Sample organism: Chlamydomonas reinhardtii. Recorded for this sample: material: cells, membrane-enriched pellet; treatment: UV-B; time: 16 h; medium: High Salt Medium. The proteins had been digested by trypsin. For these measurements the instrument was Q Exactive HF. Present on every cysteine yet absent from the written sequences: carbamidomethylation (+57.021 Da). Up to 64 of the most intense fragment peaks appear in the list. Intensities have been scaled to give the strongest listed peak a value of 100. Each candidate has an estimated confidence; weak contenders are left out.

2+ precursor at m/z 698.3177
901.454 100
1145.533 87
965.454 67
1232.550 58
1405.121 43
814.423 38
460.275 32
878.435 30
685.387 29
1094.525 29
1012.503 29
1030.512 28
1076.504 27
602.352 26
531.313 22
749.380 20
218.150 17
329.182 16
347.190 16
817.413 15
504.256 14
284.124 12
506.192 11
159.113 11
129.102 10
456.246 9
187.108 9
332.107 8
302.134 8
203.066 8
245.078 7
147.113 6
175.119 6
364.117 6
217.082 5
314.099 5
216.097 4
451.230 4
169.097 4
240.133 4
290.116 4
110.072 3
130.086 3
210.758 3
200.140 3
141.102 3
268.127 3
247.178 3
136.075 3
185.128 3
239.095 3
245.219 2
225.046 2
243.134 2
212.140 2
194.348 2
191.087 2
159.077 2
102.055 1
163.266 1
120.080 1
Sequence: VSDESEM(ox)AALEAK 0.99
Modifications: oxidation on M7 | Formula: C56H94N14O25S | Monoisotopic mass: 1394.6235 Da | Backbone bonds with an ion: 11 of 12 | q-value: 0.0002 | From protein: peptidyl-tRNA hydrolase (CHLRE_17g747297v5, A0A2K3CS54) | Protein positions: 130-142 | Taxon: Chlamydomonas reinhardtii | Order taken from the database: V1-S2
Assigned peaks: 102.055 [imm(E)]; 129.102 [y1-H2O]; 130.086 [y1-NH3]; 147.113 [y1]; 159.113 [a2]; 169.097 [b2-H2O]; 187.108 [b2]; 200.140 [y2-H2O]; 218.150 [y2]; 284.124 [b3-H2O]; 290.116 [internal M(ox)AA]; 302.134 [b3]; 314.099 [internal SDE-H2O]; 329.182 [y3-H2O]; 332.107 [internal SDE]; 347.190 [y3]; 364.117 [internal SEM(ox)]; 460.275 [y4]; 531.313 [y5]; 602.352 [y6]; 685.387 [y7-CH4SO]; 749.380 [y7]; 878.435 [y8]; 965.454 [y9]; 1076.504 [y10-H2O]; 1145.533 [y11-CH4SO]